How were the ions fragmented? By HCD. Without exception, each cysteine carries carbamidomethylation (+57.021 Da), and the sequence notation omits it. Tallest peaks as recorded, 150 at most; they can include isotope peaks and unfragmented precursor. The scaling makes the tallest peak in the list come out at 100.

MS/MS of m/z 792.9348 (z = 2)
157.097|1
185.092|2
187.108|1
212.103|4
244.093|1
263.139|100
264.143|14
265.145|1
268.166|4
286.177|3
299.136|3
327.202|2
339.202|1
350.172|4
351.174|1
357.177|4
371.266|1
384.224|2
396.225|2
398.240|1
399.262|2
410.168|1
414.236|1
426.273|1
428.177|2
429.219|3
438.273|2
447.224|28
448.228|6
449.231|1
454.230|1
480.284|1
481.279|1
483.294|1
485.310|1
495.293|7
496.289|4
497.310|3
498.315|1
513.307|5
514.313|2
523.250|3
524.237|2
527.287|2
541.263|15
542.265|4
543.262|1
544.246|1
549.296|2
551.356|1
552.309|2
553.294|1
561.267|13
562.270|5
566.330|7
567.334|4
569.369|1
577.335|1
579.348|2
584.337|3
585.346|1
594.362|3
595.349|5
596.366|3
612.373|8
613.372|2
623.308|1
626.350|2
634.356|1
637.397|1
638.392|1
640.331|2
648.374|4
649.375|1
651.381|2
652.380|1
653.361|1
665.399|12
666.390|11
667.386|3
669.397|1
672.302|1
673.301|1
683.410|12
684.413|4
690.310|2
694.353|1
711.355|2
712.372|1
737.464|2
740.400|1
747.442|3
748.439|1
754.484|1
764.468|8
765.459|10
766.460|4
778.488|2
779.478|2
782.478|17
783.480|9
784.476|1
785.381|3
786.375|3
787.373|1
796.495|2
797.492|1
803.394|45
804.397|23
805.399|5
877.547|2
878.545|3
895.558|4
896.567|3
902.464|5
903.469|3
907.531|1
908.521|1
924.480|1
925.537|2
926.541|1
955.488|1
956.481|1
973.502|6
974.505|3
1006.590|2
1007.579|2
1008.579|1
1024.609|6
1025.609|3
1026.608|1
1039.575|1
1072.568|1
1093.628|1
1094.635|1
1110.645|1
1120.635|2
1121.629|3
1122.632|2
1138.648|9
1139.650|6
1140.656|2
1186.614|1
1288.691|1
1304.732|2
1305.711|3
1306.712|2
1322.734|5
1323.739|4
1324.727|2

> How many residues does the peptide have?
Its length is 15 residues.

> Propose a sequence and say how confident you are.
- VSVLNVAVLENPSPF	99%

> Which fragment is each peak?
- int. PS-CO, 157.097
- int. PS, 185.092
- b2, 187.108
- int. NP, 212.103
- int. EN, 244.093
- y2, 263.139
- y2 M+1, 264.143
- y2 M+2, 265.145
- b3-H2O, 268.166
- b3, 286.177
- int. NPS, 299.136
- int. VLN, 327.202
- y3, 350.172
- y3 M+1, 351.174
- int. LEN, 357.177
- a4, 371.266
- int. NVAV, 384.224
- int. LNVA, 398.240
- b4, 399.262
- int. SVLN, 414.236
- int. VLNV, 426.273
- int. ENPS, 428.177
- y4-H2O, 429.219
- y4, 447.224
- y4 M+1, 448.228
- y4 M+2, 449.231
- int. LENP, 454.230
- a5, 485.310
- b5-H2O, 495.293
- b5, 513.307
- b5 M+1, 514.313
- y5-H2O, 543.262
- y5-NH3, 544.246
- y5, 561.267
- y5 M+1, 562.270
- b6-H2O, 594.362
- b6-NH3, 595.349
- b6, 612.373
- b6 M+1, 613.372
- b7-H2O, 665.399
- b7-NH3, 666.390
- y6-H2O, 672.302
- y6-H2O M+1, 673.301
- b7, 683.410
- b7 M+1, 684.413
- y6, 690.310
- a8, 754.484
- b8-H2O, 764.468
- b8-NH3, 765.459
- b8-NH3 M+1, 766.460
- b8, 782.478
- b8 M+1, 783.480
- y7-H2O, 785.381
- y7-NH3, 786.375
- y7-NH3 M+1, 787.373
- y7, 803.394
- y7 M+1, 804.397
- y7 M+2, 805.399
- b9-H2O, 877.547
- b9, 895.558
- b9 M+1, 896.567
- y8, 902.464
- y8 M+1, 903.469
- y9-H2O, 955.488
- y9-NH3, 956.481
- y9, 973.502
- y9 M+1, 974.505
- b10-H2O, 1006.590
- b10-NH3, 1007.579
- b10-NH3 M+1, 1008.579
- b10, 1024.609
- b10 M+1, 1025.609
- b10 M+2, 1026.608
- y10, 1072.568
- b11-H2O, 1120.635
- b11-NH3, 1121.629
- b11-NH3 M+1, 1122.632
- b11, 1138.648
- b11 M+1, 1139.650
- b11 M+2, 1140.656
- y11, 1186.614
- b13-H2O, 1304.732
- b13-NH3, 1305.711
- b13-NH3 M+1, 1306.712
- b13, 1322.734
- b13 M+1, 1323.739

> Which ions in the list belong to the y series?
y2, y3, y4, y5, y6, y7, y8, y9, y10 and y11.